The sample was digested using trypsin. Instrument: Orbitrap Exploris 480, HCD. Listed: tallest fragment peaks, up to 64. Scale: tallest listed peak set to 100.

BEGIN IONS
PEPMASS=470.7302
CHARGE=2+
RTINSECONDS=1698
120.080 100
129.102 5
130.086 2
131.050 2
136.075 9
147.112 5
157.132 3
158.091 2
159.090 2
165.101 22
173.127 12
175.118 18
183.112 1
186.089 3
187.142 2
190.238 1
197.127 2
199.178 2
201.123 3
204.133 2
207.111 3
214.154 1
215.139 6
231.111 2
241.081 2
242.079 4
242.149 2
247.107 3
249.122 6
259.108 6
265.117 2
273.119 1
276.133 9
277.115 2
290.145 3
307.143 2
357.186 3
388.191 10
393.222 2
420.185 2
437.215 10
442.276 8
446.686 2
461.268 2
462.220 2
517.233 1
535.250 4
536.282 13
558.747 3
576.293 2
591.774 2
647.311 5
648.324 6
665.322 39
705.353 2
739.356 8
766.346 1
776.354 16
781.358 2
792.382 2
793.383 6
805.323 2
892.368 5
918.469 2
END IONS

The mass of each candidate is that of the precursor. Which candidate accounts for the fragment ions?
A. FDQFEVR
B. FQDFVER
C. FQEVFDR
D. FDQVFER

Best fit: C
Matches (b and y ions) = 3 for A, 5 for B, 8 for C and 3 for D.

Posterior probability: 99%
Assignments:
ion	m/z
imm(F)	120.080
y(5)	665.322
y(1)	175.118
y(6)-NH3	776.354
y(4)	536.282
y(6)-H2O++	388.191
y(3)	437.215
b(2)	276.133
y(6)	793.383
b(2)-NH3	259.108
y(5)-H2O	647.311
y(2)	290.145
prec-NH3++	462.220
y(3)-NH3	420.185
y(1)-NH3	158.091
b(6)	766.346
y(2)-NH3	273.119